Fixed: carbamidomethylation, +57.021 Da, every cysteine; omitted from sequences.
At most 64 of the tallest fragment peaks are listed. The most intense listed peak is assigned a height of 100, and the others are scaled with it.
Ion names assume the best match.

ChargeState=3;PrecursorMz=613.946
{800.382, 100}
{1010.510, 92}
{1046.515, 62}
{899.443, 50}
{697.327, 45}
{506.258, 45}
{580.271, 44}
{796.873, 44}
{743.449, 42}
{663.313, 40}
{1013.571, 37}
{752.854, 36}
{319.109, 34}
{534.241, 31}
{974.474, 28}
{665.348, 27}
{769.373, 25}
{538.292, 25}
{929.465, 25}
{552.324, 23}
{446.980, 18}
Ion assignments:
- 663.31: y5
- 800.38: y6 +H
- 899.44: y7 +V
- 1046.52: y8 +F
- 697.33: y11^2 +SM(ox)L
- 796.87: y13^2 +AQ
- 319.11: b3 +CSA
- 752.85: y12-NH3^2
Possible sequences:
#1 CSAQSM(ox)LFVHENWSK | confident, 99%
Elemental formula: C79H118N22O25S2
Monoisotopic mass: 1838.8080 Da
Matched intensity: 47%
Backbone bonds with an ion: 7 of 14
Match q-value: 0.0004
Neutral mass: 1838.816 Da
Stretches of unproven order: C1-S2, S5-L7, E11-K15

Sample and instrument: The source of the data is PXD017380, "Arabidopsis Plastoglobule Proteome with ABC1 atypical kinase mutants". Organism of origin: Arabidopsis thaliana. Conditions of this sample: strain: Col-0; time: 2.5 weeks growth; medium: soil, 16 hour photoperiod. The sample was digested using trypsin. The instrument used was Q Exactive.